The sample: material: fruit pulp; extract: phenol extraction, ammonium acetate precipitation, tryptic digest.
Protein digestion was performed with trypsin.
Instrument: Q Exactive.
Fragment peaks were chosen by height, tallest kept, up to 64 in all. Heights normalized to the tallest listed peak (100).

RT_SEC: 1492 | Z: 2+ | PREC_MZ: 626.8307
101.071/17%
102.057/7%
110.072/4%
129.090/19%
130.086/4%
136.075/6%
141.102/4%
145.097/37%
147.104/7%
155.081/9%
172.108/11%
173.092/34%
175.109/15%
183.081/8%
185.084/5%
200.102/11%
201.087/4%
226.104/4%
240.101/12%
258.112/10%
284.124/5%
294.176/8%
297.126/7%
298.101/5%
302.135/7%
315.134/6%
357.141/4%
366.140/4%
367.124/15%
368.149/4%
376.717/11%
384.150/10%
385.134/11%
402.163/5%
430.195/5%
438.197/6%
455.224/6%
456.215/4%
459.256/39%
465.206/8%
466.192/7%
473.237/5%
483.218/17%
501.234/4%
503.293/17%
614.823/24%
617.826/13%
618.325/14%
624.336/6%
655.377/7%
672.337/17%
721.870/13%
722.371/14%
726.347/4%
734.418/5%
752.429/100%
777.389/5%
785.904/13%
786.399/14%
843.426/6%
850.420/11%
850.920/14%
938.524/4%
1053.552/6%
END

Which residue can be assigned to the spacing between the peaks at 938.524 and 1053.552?
Here the gap is 115.028, a match for aspartate (D) with its residue mass of 115.027.

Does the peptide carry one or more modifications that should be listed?
No, there is none to report.

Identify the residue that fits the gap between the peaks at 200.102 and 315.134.
Difference 115.032, in line with aspartate (D) (residue mass 115.027).

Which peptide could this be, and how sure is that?
QADSVPPVPSQK (prob. 99%)

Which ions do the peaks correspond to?
a1 at 101.071, y1-NH3 at 130.086, a2 at 172.108, b2 at 200.102, DSV-H2O internal at 284.124, b3-NH3 at 298.101, DSV internal at 302.135, b3 at 315.134, y7++ at 376.717, b4-H2O at 384.150, b4-NH3 at 385.134, b4 at 402.163, y4 at 459.256, a5 at 473.237, b5-H2O at 483.218, b5 at 501.234, p-H2O++ at 617.826, p-NH3++ at 618.325, y6 at 655.377, y7-H2O at 734.418, y7 at 752.429, b8-NH3 at 777.389, y9 at 938.524, y10 at 1053.552

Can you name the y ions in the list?
y4, y6, y7, y9 and y10.

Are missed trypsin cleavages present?
It has none.

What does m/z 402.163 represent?
m/z 402.163 is identified as b4, representing the first 4 residues (QADS), charge 1+.

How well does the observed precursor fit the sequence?
The calculated m/z equals 626.8302; accordingly, the error equals +0.7 ppm.